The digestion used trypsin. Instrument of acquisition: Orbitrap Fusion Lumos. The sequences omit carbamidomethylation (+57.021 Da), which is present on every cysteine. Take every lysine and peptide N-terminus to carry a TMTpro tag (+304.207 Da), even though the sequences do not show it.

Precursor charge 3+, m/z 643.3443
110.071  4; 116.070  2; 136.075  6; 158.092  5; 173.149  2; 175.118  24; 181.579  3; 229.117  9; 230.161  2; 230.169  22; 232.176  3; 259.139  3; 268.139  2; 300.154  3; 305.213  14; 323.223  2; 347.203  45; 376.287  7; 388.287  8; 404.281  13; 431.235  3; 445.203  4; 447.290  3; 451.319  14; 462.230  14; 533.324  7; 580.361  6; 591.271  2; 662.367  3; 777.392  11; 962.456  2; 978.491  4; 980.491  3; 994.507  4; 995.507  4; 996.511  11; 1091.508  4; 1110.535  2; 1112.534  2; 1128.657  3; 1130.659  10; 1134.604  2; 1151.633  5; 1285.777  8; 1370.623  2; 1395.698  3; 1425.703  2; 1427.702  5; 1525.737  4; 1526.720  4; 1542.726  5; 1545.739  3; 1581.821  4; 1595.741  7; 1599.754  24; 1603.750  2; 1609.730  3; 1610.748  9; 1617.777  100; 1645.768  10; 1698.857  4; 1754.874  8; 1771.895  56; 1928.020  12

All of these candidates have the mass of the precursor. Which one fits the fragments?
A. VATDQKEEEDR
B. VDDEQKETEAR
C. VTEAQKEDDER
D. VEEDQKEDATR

D, peptide VEEDQKEDATR. Counting the matched b and y ions gives 2 for A, 3 for B, 2 for C and 11 for D.

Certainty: 99%
Fragment matches:
158.092 → y(1)-NH3
175.118 → y(1)
259.139 → y(2)-NH3
305.213 → intact tag
347.203 → y(3)
376.287 → a(1)
404.281 → b(1)
445.203 → y(4)-NH3
462.230 → y(4)
533.324 → b(2)
591.271 → y(5)
662.367 → b(3)
777.392 → b(4)
1134.604 → y(7)-NH3
1151.633 → y(7)
1395.698 → y(9)
1581.821 → b(8)
1928.020 → precursor